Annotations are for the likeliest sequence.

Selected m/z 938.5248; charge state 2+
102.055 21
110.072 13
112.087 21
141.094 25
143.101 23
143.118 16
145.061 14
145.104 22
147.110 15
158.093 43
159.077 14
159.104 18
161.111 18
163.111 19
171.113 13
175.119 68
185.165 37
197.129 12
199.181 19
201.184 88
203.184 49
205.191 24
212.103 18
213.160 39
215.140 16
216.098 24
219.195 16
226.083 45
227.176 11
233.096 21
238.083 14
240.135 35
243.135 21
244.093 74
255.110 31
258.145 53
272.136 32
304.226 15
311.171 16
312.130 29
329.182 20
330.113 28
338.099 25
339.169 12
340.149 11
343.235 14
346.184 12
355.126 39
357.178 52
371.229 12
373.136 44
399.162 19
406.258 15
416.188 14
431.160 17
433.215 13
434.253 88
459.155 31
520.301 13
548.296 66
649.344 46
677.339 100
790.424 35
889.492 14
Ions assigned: y1 (175.119) | y3 (346.184) | y4 (433.215) | b1 (434.253) | b2 (548.296) | b3 (677.339) | b4 (790.424) | b5 (889.492) | y1-NH3 (158.093) | y2-NH3 (272.136) | y4-NH3 (416.188) | a1 (406.258) | a2 (520.301) | a3 (649.344) | int. ASG (216.098) | int. LSG-H2O (240.135) | int. LSG (258.145) | int. SGLA (329.182) | int. NEI-H2O (339.169) | int. NEI (357.178) | int. LLSG (371.229) | imm(E) (102.055) | imm(R-NH3) (112.087)
Putative IDs:
1) [iTRAQ8plex]-ENEIVLLSGLASGNR, probability 99%
Modified residues: an iTRAQ 8-plex tag on the N-terminus | Calculated monoisotopic mass: 1875.0368 Da | Precursor error: -1.0 ppm | Matched intensity: 44% | Bond coverage: 8 of 14 | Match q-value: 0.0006 | Protein: A-kinase anchor protein SPHKAP (Sphkap, P0C6C0) | Residues: 123-137 | Precursor neutral mass: 1875.035 Da | Order taken from the database: L6-A11, G13-N14

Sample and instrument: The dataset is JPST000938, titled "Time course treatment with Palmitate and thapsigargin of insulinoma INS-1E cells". Sample origin: Rattus rattus. The sample: material: INS-1E insulinoma cells; strain: INS-1E. Proteolysis was carried out with trypsin. Run on LTQ Orbitrap Velos, fragmented with HCD.